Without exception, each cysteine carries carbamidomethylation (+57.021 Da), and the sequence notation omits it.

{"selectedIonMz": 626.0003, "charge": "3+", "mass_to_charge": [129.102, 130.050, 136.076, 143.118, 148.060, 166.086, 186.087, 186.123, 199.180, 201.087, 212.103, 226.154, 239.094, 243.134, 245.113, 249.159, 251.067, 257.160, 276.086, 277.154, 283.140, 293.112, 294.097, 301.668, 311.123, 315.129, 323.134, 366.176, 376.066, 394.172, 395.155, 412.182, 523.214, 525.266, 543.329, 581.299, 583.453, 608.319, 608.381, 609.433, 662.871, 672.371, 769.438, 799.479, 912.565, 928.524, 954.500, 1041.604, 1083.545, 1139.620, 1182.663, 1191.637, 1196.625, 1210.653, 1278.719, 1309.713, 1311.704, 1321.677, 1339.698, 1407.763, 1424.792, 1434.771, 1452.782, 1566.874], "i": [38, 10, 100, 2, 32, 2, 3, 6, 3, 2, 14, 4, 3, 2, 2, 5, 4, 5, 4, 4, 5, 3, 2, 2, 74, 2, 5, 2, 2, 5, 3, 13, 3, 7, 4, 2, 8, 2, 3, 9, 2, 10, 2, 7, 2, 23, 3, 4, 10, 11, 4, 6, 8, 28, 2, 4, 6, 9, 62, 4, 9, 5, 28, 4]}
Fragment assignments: y1 at 148.060, y2 at 311.123, b3 at 257.160, b8 at 799.479, b9 at 928.524, b11 at 1139.620, b12 at 1210.653, b13 at 1339.698, b14 at 1452.782, y1-18 at 130.050, y2-18 at 293.112, b13-18 at 1321.677, b14-18 at 1434.771, a12 at 1182.663, a13 at 1311.704, a14 at 1424.792, int NA at 186.087, int GK at 186.123, int AE at 201.087, int PN at 212.103, int KP at 226.154, int IE at 243.134, int IY-28 at 249.159, int IY at 277.154, int PNA at 283.140, int NAE at 315.129, int EPNA at 412.182, int PNAEL at 525.266, int PKFGI at 543.329, int PKFGIE at 672.371, immonium Y at 136.076
Proposed peptide: AGKPKFGIEPNAELIYE (near certain, 99%)
Mods: none | Mass error: +0.7 ppm | Explained intensity: 76% | Cleavages seen: 9 of 16 | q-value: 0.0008 | Protein match: Peptidyl-prolyl cis-trans isomerase FKBP5 (FKBP5, Q13451) | Protein positions: 228-244 | Precursor neutral mass: 1874.979 Da

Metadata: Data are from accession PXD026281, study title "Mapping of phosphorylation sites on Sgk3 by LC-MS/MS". Origin (species): Homo sapiens. The study maps phosphorylation sites on recombinant human Sgk3 kinase purified from two expression hosts, insect Sf9 cells and human HEK 293T cells, to check stimulation loop, turn motif and hydrophobic motif phosphorylation. Each purified protein was digested with GluC and analysed by LC-MS/MS. Recorded for this sample: strain: HEK 293T cells (expression host); material: purified recombinant Sgk3 protein; extract: GluC digest. The protease used was Glu-C. Acquisition was done on Q Exactive. The peak lists were processed by MaxQuant, which moves fragments of known charge to their 1+ m/z.